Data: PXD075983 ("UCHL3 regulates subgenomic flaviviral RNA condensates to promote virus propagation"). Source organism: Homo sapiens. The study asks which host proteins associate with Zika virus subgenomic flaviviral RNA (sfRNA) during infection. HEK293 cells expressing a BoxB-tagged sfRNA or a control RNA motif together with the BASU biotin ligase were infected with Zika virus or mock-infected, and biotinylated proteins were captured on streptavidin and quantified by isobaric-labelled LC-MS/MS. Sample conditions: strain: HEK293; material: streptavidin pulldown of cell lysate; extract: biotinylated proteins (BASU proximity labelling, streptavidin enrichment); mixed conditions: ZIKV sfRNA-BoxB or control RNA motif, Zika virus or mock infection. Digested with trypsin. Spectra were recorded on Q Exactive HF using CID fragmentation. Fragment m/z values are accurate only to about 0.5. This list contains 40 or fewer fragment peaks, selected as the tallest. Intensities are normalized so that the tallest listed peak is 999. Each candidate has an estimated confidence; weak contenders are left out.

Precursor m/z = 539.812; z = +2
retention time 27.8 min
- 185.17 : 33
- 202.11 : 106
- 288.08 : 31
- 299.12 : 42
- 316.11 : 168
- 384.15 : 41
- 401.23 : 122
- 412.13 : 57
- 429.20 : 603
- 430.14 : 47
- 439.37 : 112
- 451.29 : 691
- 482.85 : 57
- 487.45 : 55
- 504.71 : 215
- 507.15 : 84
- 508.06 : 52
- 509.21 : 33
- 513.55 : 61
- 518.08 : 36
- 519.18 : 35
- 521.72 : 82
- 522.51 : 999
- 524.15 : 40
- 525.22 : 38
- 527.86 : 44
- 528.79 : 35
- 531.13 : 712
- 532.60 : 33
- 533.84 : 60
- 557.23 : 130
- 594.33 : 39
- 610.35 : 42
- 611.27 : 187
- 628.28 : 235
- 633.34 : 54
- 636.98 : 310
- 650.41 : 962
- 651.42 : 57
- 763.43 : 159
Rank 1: NSNIQAK[TMTpro] (confident)
Modifications: a TMTpro tag on K7
Monoisotopic mass: 1077.6103 Da
Matched intensity: 81%
Backbone bonds with an ion: 6 of 6
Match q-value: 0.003
Source protein: SHC SH2 domain-binding protein 1 (SHCBP1, Q8NEM2)
Protein positions: 316-322
Observed mass: 1077.609 Da
Order not shown by the fragments: none
Annotated peaks:
| m/z | ion |
|---|---|
| 451.29 | y(1) |
| 522.51 | y(2) |
| 650.41 | y(3) |
| 763.43 | y(4) |
| 439.37 | y(5)(2+) |
| 482.85 | y(6)(2+) |
| 202.11 | b(2) |
| 316.11 | b(3) |
| 429.20 | b(4) |
| 557.23 | b(5) |
| 628.28 | b(6) |
| 633.34 | y(3)-NH3 |
| 185.17 | b(2)-NH3 |
| 299.12 | b(3)-NH3 |
| 412.13 | b(4)-NH3 |
| 610.35 | b(6)-H2O |
| 611.27 | b(6)-NH3 |
| 288.08 | a(3) |
| 401.23 | a(4) |
| 531.13 | precursor-H2O(2+) |
| 430.14 | b(4) M+1 |
| 651.42 | y(3) M+1 |